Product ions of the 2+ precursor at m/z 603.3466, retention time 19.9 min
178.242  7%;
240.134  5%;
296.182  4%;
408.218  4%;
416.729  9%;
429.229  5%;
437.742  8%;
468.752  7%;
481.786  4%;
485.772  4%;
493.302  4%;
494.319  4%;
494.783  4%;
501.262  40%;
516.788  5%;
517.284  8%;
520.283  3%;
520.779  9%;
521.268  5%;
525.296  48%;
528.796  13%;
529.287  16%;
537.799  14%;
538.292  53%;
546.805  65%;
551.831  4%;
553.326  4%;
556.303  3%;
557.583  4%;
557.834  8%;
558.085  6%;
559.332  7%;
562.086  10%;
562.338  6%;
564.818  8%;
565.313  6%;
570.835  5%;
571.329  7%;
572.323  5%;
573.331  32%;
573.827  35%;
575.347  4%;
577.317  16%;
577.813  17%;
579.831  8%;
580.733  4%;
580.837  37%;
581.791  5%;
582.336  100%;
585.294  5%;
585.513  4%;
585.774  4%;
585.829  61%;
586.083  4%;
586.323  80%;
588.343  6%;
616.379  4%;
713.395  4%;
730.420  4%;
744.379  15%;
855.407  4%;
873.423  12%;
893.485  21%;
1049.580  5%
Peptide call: RRYNQRISL
Estimated probability: 99%
Modified residues: none | Molecular formula: C51H88N20O14 | Calculated mass: 1204.6789 Da | Precursor error: -0.2 ppm | Matched intensity: 17% | Cleavages seen: 6 of 8 | Protein: BRISC complex subunit Abraxas 2 (ABRAXAS2, Q15018) | Location: 152-160 | Organism: Homo sapiens | Stretches of unproven order: Q5-R6, I7-S8
Peak identities: y5 at 616.379, y6 +N at 730.420, y7 +Y at 893.485, y8 +R at 1049.580, y8^2 at 525.296, b6^2 at 437.742, b8^2 +IS at 537.799, y6-NH3 at 713.395, y8-NH3^2 at 516.788, b2-NH3 at 296.182, b6-NH3^2 at 429.229, b7-NH3^2 at 485.772, b8-H2O^2 at 528.796, b8-NH3^2 at 529.287

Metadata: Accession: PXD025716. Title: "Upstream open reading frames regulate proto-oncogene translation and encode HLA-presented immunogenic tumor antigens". Taxon: Homo sapiens. Recorded for this sample: material: CD34-enriched hematopoietic progenitor cells from mobilized blood; clinical group: benign (no hematological malignancy); extract: HLA class I peptides (W6/32 immunoaffinity); method: nano-LC-MS/MS, Orbitrap Fusion Lumos, CID, positive. The spectra come from peptides that were not subjected to protease digestion. Precursors were fragmented using CID.